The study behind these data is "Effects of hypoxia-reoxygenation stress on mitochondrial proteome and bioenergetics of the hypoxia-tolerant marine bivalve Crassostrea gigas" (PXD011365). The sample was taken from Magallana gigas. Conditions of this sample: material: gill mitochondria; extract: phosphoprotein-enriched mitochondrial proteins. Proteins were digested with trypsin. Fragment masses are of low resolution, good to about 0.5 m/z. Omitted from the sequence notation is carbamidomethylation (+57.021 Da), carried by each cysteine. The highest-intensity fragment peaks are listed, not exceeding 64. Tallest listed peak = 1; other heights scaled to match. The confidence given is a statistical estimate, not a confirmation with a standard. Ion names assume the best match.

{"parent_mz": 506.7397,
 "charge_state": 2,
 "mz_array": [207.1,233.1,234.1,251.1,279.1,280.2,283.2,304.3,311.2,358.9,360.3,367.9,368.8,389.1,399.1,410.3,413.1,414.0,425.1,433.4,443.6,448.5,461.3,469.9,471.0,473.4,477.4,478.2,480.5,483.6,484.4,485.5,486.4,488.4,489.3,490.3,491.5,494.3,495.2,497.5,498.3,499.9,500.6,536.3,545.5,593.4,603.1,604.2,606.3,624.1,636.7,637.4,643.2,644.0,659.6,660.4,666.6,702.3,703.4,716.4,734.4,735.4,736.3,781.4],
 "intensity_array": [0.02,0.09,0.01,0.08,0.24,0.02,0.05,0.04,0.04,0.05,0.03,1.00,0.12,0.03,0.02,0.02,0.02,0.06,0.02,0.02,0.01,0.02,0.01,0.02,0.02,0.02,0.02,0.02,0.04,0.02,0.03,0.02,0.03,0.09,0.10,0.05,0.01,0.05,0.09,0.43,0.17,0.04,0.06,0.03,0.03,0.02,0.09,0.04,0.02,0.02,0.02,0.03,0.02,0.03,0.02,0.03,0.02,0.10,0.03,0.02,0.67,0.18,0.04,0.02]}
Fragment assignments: 389.1: y3 +NQK, 536.3: y4 +F, 637.4: y5 +T, 734.4: y6 +P, 367.9: y6^2+, 279.1: b2 +YD, 716.4: y6-H2O, 251.1: a2, 497.5: p-H2O^2+, 735.4: y6 13C
Interpretation: YDPTFNQK (near certain, 99%)
Modifications: none
Calculated monoisotopic mass: 1011.4662 Da
Cleavages seen: 4 of 7
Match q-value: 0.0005
Neutral mass: 1011.465 Da
Order not fixed by the main ion series: Y1-D2, N6-K8